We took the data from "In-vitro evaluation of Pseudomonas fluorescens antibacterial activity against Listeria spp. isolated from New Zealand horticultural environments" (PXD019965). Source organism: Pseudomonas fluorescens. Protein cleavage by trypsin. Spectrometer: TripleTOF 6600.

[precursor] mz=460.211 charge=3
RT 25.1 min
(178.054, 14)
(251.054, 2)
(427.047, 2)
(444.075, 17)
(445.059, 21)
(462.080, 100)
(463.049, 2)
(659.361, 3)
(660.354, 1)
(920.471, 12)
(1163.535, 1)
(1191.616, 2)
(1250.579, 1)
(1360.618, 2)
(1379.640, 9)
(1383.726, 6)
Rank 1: QSDEDESRSIGR (possible, 60%)
Observed mass: 1377.611 Da
Fragment annotation:
y_10	1163.535
y_11	1250.579